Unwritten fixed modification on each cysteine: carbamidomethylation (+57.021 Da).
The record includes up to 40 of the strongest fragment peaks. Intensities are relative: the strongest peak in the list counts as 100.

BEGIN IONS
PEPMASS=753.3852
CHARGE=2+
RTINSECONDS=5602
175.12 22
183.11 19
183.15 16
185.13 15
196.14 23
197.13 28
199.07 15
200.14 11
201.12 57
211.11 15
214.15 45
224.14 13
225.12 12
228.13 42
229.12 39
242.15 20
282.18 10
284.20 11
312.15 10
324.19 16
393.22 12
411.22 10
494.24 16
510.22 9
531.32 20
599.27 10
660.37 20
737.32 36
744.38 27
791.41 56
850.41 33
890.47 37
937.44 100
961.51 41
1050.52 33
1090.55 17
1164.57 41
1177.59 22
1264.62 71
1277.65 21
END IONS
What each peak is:
175.12: y1 +R
531.32: y5
660.37: y6 +E
791.41: y7 +M
890.47: y8 +V
961.51: y9 +A
1090.55: y10 +E
1177.59: y11 +S
1264.62: y12 +S
242.15: b2 +QL
224.14: b2-H2O
225.12: b2-NH3
312.15: b3-NH3
599.27: b6-NH3
214.15: a2
744.38: prec-H2O++
183.11: internal-LS-H2O
185.13: internal-LA
201.12: internal-LS
Top hit: QLSSEAVMEATLAR (very strong)
Modified residues: none
Mass error: +0.2 ppm
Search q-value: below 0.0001
Measured neutral mass: 1504.756 Da

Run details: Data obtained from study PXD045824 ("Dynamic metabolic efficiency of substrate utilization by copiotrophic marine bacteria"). The study covers Alteromonas macleodii and Ruegeria pomeroyi DSS-3. Sample conditions: strain: DSS-3; material: cells; medium: acetate. Peptides were produced with trypsin as the protease. Spectrometer: Orbitrap Fusion.